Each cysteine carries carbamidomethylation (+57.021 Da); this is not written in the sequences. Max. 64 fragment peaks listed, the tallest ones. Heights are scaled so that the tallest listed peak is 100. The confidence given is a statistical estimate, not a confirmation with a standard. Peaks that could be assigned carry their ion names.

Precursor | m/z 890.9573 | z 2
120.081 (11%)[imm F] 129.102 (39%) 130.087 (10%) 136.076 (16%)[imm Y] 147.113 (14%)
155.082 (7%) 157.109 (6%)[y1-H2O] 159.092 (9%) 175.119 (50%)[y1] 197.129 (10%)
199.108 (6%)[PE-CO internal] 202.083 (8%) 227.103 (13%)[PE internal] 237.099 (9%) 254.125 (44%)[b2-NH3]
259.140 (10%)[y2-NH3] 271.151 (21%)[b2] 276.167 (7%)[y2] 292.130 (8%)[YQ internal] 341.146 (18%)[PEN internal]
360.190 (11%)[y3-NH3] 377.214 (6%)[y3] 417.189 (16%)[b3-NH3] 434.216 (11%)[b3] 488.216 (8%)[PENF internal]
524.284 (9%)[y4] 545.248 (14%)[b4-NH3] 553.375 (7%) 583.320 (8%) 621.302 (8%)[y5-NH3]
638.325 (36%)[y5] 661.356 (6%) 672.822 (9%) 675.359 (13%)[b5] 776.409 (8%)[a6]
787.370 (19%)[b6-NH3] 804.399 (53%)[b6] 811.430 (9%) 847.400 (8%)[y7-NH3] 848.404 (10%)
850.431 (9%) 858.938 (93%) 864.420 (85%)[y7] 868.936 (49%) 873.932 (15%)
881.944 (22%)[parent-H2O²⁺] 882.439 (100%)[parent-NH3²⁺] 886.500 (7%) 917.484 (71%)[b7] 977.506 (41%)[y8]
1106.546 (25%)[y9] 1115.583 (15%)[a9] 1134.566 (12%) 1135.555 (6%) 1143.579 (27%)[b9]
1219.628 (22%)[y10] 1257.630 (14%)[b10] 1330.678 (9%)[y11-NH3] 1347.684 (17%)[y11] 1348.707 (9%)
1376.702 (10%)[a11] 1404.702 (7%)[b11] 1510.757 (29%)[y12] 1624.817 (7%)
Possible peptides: {"NRYQLEIPENFTTR": "almost certain"}
Mods: none | Elemental formula: C78H121N23O25 | Monoisotopic mass: 1779.8904 Da | Precursor error: +5.4 ppm | Source protein: DNA mismatch repair protein Msh6 (MSH6, P52701) | Protein positions: 975-988 | Neutral mass: 1779.900 Da | Order not shown by the fragments: N1-R2, P8-E9

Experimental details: Taxon: Homo sapiens. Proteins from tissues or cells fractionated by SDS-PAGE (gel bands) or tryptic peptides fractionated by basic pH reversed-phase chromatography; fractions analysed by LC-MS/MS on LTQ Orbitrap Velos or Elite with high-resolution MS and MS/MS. Conditions of this sample: clinical group: histologically normal; time: fetal; material: ovary; extract: basic reversed-phase peptide fractionation; method: basic reversed-phase fractionation, LTQ Orbitrap Elite; fraction: 11. Proteins were digested with trypsin. These are HCD spectra.